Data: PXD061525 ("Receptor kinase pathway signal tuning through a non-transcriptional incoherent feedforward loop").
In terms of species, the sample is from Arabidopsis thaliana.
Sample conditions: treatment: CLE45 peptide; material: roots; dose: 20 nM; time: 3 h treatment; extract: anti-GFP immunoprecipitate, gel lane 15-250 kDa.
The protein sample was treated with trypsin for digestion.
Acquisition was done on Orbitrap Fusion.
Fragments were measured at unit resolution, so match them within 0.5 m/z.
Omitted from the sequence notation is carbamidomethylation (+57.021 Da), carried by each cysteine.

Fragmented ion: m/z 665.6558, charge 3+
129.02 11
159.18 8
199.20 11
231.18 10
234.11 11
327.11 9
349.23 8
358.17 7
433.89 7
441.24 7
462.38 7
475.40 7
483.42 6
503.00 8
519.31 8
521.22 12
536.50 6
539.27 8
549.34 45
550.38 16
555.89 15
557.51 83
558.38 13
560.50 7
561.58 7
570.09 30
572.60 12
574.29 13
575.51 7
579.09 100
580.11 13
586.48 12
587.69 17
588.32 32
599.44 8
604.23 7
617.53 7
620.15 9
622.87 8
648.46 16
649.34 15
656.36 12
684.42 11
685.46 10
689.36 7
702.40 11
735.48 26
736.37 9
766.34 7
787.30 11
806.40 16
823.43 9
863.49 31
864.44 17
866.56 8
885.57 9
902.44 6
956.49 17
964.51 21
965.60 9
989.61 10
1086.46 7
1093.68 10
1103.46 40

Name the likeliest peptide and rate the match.
ESKNDQVTETGASVSIDSK
P(correct): 99%
Close rivals: nothing close

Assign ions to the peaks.
- 549.34: y5
- 863.49: y9
- 735.48: y7
- 964.51: y10
- 864.44: y9 isotope
- 806.40: y8
- 550.38: y5 isotope
- 648.46: y6
- 574.29: b5
- 586.48: b11-H2O^2
- 234.11: y2
- 199.20: b2-H2O
- 702.40: b6 or y14-H2O^2
- 684.42: b6-H2O
- 1093.68: y11
- 736.37: y7 isotope
- 327.11: b3-H2O
- 965.60: y10 isotope
- 349.23: y3
- 462.38: y4
- 441.24: b4-H2O
- 902.44: b8

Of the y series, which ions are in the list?
y2, y3, y4, y5, y6, y7, y8, y9, y10 and y11.

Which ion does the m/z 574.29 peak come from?
Ion: b5. m/z: 574.29. Corresponds to the first 5 residues (ESKND), charge 1+.

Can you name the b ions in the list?
b5 and b8.

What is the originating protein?
La-related protein 6B (LARP6B, O80567), residues 168 to 186 (shared; other genes: 2).